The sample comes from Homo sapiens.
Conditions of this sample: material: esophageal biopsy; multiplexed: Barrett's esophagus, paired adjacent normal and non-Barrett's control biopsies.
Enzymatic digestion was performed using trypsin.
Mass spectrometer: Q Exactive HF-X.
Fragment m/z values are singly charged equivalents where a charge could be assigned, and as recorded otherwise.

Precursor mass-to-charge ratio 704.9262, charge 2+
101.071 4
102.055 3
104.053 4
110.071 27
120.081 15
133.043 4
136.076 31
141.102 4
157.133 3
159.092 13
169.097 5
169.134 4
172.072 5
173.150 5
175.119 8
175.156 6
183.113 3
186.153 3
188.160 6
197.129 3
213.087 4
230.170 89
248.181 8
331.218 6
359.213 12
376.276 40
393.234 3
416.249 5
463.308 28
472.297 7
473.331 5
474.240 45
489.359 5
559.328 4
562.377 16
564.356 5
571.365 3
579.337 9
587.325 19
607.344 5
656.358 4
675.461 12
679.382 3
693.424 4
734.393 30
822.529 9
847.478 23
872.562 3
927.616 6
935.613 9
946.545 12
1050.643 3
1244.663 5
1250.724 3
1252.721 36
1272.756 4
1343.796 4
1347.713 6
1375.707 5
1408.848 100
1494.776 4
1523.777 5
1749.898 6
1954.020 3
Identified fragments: [(376.276, "y1"), (463.308, "y2"), (562.377, "y3"), (675.461, "y4"), (822.529, "y5"), (935.613, "y6"), (1050.643, "y7"), (359.213, "b1"), (474.240, "b2"), (587.325, "b3"), (734.393, "b4"), (847.478, "b5"), (946.545, "b6"), (331.218, "a1"), (559.328, "a3"), (1408.848, "p"), (102.055, "immonium E"), (120.081, "immonium F"), (230.170, "tag ion")]
Peptide call: [TMT6plex]-EDLFIVSK[TMT6plex] (0.99)
Modifications: a TMT 6/10/11-plex tag on the N-terminus and a TMT 6/10/11-plex tag on K8
Formula: C60[13C]8H111N11[15N]2O18
Theoretical neutral mass: 1407.8379 Da
Precursor mass error: -0.0 ppm
Explained intensity: 61%
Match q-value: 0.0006
Order taken from the database: none